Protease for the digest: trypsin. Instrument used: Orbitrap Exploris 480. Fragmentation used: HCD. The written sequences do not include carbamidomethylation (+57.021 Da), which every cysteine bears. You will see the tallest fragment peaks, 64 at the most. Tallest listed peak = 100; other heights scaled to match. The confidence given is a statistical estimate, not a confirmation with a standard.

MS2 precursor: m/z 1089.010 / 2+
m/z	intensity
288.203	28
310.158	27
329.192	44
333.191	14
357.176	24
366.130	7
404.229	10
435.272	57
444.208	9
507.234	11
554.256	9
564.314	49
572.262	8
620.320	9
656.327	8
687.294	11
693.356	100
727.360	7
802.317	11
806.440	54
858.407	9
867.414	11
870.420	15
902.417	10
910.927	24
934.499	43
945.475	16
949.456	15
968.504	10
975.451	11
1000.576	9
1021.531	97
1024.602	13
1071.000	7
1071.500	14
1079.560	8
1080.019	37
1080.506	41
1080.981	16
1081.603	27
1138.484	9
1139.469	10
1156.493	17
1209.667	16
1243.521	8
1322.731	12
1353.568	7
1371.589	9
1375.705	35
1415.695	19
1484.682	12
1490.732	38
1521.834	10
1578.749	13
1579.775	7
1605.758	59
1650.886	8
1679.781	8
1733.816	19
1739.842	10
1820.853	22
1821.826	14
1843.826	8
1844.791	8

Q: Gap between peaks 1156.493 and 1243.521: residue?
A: Subtraction gives 87.028, which matches the residue mass of serine (S) (87.032).

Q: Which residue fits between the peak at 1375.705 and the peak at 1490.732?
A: The residue mass of aspartate (D) is 115.027, which matches the gap of 115.027.

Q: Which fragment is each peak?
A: y2 (288.203), b3 (357.176), y3 (435.272), b4 (444.208), b5-H2O (554.256), y4 (564.314), b5 (572.262), b6 (687.294), y5 (693.356), b7 (802.317), y6 (806.440), y12-H2O(2+) (858.407), y12(2+) (867.414), y13-NH3(2+) (902.417), y13(2+) (910.927), y7 (934.499), y14(2+) (975.451), y8 (1021.531), precursor-NH3(2+) (1080.506), b8-H2O (1138.484), b8-NH3 (1139.469), b8 (1156.493), b9 (1243.521), b10-H2O (1353.568), b10 (1371.589), y9 (1375.705), b11 (1484.682), y10 (1490.732), y11 (1605.758), y12 (1733.816), y13 (1820.853)

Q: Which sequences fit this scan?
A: LNESQDDK[+226.0776]SQIEEFIR [probable]

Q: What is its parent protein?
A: 4-hydroxyphenylpyruvate dioxygenase (hppD, A0A7Y4IEA7), residues 217 to 232 (other genes whose proteins hold it: 1).

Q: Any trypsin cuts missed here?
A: Count: 0.

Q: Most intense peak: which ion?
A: m/z 693.356 is y5: the last 5 residues (EEFIR), charge 1+.

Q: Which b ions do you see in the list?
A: b3, b4, b5, b6, b7, b8, b9, b10 and b11.